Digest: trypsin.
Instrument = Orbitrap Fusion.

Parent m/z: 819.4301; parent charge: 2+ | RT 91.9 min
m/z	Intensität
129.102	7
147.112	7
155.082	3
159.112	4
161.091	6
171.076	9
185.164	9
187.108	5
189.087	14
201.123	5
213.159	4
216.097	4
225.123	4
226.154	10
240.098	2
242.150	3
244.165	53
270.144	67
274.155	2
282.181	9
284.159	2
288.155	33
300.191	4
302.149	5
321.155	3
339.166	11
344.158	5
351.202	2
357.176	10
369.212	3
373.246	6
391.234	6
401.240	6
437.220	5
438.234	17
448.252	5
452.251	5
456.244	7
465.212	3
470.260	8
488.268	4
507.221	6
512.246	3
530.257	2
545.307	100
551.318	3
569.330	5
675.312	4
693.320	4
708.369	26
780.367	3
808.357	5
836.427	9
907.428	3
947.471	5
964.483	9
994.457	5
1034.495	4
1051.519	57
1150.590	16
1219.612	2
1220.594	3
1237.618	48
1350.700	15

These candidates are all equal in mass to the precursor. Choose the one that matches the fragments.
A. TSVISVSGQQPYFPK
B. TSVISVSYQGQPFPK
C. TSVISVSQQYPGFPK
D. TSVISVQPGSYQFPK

The answer is C, TSVISVSQQYPGFPK. Matching b and y ions: 12 for A, 12 for B, 16 for C and 11 for D.

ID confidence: confident
Marked peaks:
545.307 y_5
270.144 b_3-H2O
1051.519 y_9
244.165 y_2
1237.618 y_11
288.155 b_3
708.369 y_6
1150.590 y_10
1350.700 y_12
189.087 b_2
226.154 y_2-H2O
171.076 b_2-H2O
836.427 y_7
964.483 y_8
185.164 VI-CO internal
282.181 SVI-H2O internal
470.260 b_5-H2O
129.102 y_1-H2O
147.112 y_1
401.240 b_4
373.246 a_4
161.091 a_2
507.221 SQQY internal
391.234 y_3
187.108 SV internal
201.123 IS internal
344.158 SQQ internal
448.252 y_4
302.149 PGF internal
569.330 b_6-H2O
159.112 SV-CO internal
1034.495 y_9-NH3
216.097 SQ internal
300.191 SVI internal
488.268 b_5
213.159 VI internal
465.212 YPGF internal
1220.594 y_11-NH3
155.082 PG internal
1219.612 y_11-H2O